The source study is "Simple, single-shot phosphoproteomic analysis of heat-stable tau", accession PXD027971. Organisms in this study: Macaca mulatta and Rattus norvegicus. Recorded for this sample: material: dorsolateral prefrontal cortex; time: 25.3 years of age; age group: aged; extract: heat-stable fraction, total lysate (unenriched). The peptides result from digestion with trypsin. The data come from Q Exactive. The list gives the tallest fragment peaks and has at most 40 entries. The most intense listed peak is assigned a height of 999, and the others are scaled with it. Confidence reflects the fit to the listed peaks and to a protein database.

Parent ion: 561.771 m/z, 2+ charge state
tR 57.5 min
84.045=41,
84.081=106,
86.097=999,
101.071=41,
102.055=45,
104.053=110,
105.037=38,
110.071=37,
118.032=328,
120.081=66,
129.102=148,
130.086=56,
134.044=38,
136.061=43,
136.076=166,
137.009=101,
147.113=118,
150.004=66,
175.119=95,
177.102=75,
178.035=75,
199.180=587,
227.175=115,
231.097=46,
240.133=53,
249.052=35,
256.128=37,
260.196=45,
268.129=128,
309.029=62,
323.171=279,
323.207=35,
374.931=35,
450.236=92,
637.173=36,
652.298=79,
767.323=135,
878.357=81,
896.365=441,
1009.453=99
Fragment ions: 147.11 (y1 +K), 260.20 (y2 +I), 450.24 (y4 +CS), 652.30 (y6 +SD), 767.32 (y7 +D), 896.37 (y8 +E), 1009.45 (y9 +I), 227.18 (b2 +II), 129.10 (y1-H2O), 130.09 (y1-NH3), 878.36 (y8-H2O), 199.18 (a2), 84.05 (E-H2O immonium), 84.08 (K-NH3 immonium), 86.10 (L/I immonium), 102.06 (E immonium)
Best candidate: IIEDSDCSIK [0.99]
Mods: none | Calculated monoisotopic mass: 1121.5274 Da | Intensity explained: 61% | Bonds covered: 7 of 9 | Precursor neutral mass: 1121.527 Da | Residues the ladder does not order: S5-D6, C7-S8